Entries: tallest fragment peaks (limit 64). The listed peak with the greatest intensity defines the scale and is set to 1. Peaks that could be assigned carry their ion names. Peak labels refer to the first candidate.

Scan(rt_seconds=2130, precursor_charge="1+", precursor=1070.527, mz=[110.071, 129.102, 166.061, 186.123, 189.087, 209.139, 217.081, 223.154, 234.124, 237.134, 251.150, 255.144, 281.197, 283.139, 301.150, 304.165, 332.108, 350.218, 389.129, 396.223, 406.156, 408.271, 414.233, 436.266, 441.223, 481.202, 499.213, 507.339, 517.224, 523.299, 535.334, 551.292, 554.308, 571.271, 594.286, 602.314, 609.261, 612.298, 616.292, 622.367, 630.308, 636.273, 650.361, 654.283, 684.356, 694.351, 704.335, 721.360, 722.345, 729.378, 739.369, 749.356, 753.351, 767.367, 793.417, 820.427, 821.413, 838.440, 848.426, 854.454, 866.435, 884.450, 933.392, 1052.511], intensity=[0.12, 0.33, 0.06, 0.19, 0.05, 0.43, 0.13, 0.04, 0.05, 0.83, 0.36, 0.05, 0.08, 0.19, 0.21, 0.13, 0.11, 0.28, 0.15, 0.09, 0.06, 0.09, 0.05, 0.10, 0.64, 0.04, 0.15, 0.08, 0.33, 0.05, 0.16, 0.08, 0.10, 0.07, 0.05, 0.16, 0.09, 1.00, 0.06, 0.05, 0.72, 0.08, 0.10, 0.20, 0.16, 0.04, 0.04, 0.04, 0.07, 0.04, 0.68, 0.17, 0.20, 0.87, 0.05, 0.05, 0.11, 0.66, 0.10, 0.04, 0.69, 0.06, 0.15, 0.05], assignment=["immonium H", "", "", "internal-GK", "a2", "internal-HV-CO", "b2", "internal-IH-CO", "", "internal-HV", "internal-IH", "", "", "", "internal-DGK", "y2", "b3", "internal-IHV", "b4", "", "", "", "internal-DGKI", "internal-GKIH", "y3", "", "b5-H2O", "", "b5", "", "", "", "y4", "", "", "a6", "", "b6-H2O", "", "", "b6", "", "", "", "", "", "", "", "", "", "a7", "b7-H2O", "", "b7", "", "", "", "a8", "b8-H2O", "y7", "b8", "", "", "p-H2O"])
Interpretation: SEDGKIHVW
Confidence in the match: 99%
PTMs: none
Explained intensity: 75%
Species: Homo sapiens
Observed mass: 1069.520 Da

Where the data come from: Biological source: Homo sapiens. The study asks whether proteasome-catalyzed peptide cis-splicing generates HLA class I-bound HIV-1 epitopes on infected cells. HLA-I peptides were immunoprecipitated from HIV-1-infected and uninfected human cell lines (C8166 T cells and CD4.221 single HLA allele transfectants) and sequenced de novo by LC-MS/MS to find spliced viral peptides. Experimental condition: strain: C8166; material: T cell line cells; treatment: uninfected; extract: HLA class I-bound peptides (W6/32 immunoprecipitation). Sample preparation did not include digestion with a protease. The instrument in this experiment was Orbitrap Fusion Lumos.